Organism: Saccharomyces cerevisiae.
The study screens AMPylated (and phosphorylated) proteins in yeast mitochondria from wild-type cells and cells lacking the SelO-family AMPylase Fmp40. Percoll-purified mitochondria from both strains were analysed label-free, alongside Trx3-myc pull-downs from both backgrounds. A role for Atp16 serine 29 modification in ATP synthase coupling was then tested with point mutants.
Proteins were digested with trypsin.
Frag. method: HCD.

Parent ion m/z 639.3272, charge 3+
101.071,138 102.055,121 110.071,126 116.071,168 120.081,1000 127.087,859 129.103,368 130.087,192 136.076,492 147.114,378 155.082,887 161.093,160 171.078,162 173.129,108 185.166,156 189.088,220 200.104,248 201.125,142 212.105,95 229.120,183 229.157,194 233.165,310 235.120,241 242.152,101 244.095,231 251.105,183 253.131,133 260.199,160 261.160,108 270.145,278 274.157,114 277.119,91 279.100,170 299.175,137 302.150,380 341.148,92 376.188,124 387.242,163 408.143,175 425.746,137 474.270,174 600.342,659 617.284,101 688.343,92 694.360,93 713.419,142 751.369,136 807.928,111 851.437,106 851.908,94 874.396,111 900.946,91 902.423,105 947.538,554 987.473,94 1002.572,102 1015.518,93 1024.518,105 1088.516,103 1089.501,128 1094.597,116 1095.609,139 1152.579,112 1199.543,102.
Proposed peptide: GPFIDYEFPHLPNELK
Posterior probability: 99%
Chemical formula: C92H130N20O25
Calculated mass: 1914.9516 Da
Precursor error: +4.3 ppm
Share of listed intensity explained: 71%
Cleavages seen: 10 of 15
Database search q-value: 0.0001
Protein match: Cytochrome c mitochondrial import factor CYC2 (CYC2, P38909)
Location: 176-191
Organism: Saccharomyces cerevisiae
Order taken from the database: G1-P2, D5-E7, P12-E14
Ions assigned:
102.055: imm(E)
110.071: imm(H)
120.081: imm(F)
127.087: a_2
129.103: y_1-H2O
130.087: y_1-NH3
136.076: imm(Y)
147.114: y_1
155.082: b_2
201.125: internal ID-CO
212.105: internal PN
229.120: internal ID
233.165: internal FI-CO
235.120: internal PH
244.095: internal NE
251.105: internal DY-CO
260.199: y_2
261.160: internal FI
274.157: a_3
277.119: internal EF
279.100: internal DY
302.150: b_3
341.148: internal PNE
376.188: internal FID
408.143: internal DYE
425.746: y_7^2
474.270: y_8^2
600.342: y_5
688.343: internal PHLPNE
713.419: y_6
751.369: y_12^2
807.928: y_13^2
947.538: y_8
1094.597: y_9
1095.609: y_9 13C